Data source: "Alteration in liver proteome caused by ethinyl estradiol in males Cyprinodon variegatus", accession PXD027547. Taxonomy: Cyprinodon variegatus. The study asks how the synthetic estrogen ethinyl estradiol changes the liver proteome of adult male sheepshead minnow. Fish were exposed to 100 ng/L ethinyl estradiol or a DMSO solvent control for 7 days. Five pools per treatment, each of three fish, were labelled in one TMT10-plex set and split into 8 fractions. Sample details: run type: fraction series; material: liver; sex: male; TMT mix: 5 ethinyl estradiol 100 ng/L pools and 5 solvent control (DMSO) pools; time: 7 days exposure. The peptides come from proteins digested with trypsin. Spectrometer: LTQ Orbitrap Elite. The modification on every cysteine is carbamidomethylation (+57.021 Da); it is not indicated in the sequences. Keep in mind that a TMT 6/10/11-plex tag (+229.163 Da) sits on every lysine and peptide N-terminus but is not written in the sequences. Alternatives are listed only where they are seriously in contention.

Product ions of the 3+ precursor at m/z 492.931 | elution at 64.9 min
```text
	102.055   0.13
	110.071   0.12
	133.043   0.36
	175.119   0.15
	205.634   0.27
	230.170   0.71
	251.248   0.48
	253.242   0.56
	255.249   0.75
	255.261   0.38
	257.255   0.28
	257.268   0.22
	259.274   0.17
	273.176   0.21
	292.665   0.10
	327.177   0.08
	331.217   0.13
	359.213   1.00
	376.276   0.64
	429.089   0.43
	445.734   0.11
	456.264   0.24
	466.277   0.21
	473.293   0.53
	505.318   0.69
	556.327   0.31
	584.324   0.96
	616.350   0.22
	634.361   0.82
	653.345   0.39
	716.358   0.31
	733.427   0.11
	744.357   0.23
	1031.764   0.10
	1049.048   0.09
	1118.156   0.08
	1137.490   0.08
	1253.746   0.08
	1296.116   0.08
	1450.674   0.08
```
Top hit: EPQCVEEK
How sure: very high, 99%
Could also be: n/a
PTMs: only the fixed ones | Chemical formula: C57[13C]8H107N13[15N]2O21S | Calculated mass: 1475.7696 Da | Explained intensity: 53% | Backbone bonds with an ion: 7 of 7 | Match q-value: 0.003 | Order not shown by the fragments: none
Assignments: 102.055 = imm(E) | 133.043 = imm(C(cam)) | 230.170 = intact tag | 331.217 = a1 | 359.213 = b1 | 376.276 = y1 | 456.264 = b2 | 505.318 = y2 | 556.327 = a3 | 584.324 = b3 | 616.350 = y3-H2O | 634.361 = y3 | 716.358 = a4 | 733.427 = y4 | 744.357 = b4